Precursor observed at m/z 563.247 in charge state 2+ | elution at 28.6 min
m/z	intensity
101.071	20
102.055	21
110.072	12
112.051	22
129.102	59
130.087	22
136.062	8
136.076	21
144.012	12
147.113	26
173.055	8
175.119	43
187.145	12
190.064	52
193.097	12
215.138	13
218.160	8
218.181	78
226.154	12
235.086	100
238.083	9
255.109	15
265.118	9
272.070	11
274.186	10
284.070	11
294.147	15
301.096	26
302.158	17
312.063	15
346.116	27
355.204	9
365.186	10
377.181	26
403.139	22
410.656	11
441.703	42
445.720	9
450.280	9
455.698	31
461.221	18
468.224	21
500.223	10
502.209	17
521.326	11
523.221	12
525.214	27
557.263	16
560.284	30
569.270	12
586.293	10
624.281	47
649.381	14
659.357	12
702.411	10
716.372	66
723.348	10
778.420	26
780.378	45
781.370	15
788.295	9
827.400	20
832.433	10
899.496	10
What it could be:
#1 [Carbamidomethyl]-C[Carbamidomethyl]QGVVC[Carbamidomethyl]AM[Oxidation]K	0.70
Measured neutral mass: 1124.479 Da
Annotated peaks: 101.071: Q immonium | 129.102: y1-H2O | 130.087: y1-NH3 | 147.113: y1 | 190.064: a1 | 294.147: y2 | 346.116: b2 | 365.186: y3 | 403.139: b3 | 502.209: b4 | 525.214: y4 | 560.284: y5-CH4SO | 624.281: y5 | 659.357: y6-CH4SO | 716.372: y7-CH4SO | 723.348: y6 | 780.378: y7

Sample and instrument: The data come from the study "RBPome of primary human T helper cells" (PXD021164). The origin of the sample is Homo sapiens. The sample: material: CD4+ T helper cells (TH0 culture); treatment: UV crosslinking; extract: oligo-dT RNA interactome capture eluate, RNase treated. The protein sample was treated with trypsin for digestion. These are HCD spectra acquired on Q Exactive HF.